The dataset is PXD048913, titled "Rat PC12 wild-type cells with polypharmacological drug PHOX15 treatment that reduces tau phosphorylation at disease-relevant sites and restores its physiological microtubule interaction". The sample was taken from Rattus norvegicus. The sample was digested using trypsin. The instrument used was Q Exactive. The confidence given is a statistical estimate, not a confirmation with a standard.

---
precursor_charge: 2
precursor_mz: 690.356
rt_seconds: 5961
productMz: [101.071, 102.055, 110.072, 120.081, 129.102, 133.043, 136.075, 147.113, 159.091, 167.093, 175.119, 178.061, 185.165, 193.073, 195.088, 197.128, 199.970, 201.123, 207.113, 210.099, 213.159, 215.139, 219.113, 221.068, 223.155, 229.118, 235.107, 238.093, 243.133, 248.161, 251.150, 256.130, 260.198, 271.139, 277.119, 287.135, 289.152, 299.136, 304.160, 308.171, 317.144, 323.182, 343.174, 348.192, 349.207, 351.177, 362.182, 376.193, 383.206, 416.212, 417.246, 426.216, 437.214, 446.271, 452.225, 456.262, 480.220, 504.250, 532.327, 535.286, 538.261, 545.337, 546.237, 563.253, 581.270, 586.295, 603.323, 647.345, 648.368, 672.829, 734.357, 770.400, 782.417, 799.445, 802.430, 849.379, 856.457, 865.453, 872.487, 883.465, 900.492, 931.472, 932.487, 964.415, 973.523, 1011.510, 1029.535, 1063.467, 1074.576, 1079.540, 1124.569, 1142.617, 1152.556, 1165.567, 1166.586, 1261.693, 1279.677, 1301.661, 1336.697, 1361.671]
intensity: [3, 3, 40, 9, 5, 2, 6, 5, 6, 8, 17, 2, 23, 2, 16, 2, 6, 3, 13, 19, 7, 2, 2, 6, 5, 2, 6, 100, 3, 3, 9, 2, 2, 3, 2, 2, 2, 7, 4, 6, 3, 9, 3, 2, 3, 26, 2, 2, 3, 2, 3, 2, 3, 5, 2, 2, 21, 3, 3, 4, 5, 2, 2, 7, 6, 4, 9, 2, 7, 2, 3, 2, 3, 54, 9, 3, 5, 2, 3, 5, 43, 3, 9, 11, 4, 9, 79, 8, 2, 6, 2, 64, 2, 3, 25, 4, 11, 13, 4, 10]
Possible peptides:
- (carb)-GHLETPVWIER (0.90)
Monoisotopic mass: 1378.6993 Da; Residues the ladder does not order: P6-V7
Annotated peaks: immonium E (102.055) | immonium H (110.072) | immonium W (159.091) | y1 (175.119) | internal PV (197.128) | a2 (210.099) | internal LE-CO (215.139) | internal HL-CO (223.155) | b2 (238.093) | internal LE (243.133) | internal HL (251.150) | y2-NH3 (287.135) | y2 (304.160) | a3 (323.182) | b3 (351.177) | internal PVW (383.206) | y3 (417.246) | a4 (452.225) | b4 (480.220) | b5-H2O (563.253) | b5 (581.270) | y4-NH3 (586.295) | y4 (603.323) | y6-NH3 (782.417) | y6 (799.445) | y7-NH3 (883.465) | y7 (900.492) | y8 (1029.535) | y9 (1142.617) | y10 (1279.677)